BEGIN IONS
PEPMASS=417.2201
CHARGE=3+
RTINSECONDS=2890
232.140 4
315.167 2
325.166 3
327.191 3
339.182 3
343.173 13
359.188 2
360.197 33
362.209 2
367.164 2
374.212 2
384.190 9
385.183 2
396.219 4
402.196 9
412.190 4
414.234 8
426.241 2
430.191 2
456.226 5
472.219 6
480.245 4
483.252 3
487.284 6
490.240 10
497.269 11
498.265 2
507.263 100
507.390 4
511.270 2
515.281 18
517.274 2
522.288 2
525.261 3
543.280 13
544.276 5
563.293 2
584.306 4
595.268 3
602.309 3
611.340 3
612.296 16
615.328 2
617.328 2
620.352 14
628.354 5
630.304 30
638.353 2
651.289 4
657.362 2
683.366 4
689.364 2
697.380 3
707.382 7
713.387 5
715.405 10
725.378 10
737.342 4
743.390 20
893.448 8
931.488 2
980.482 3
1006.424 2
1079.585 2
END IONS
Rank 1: DIKGESLFQGR
Confidence: 99%
Formula: C54H88N16O18; Calculated monoisotopic mass: 1248.6463 Da; Matched intensity: 69%; Cleavages seen: 8 of 10; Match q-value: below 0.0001; Observed mass: 1248.638 Da
Peak annotations:
- y4, 507.26
- y3, 360.20
- b6, 630.30
- b7, 743.39
- a5, 515.28
- b6-H2O, 612.30
- y5, 620.35
- b5, 543.28
- y3-NH3, 343.17
- b7-H2O, 725.38
- y4-NH3, 490.24
- int(KGES), 402.20
- b4, 414.23
- y8, 893.45
- y6, 707.38
- y2, 232.14
- b4-H2O, 396.22
- a6, 602.31
- b5-H2O, 525.26
- y9^2+, 511.27
- y6-H2O, 689.36
- int(KGE), 315.17

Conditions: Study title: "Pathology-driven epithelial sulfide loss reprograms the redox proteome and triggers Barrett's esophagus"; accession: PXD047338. Material from Homo sapiens was analysed. Experimental condition: material: esophageal biopsy. Enzyme: trypsin. Spectrometer: timsTOF Pro 2.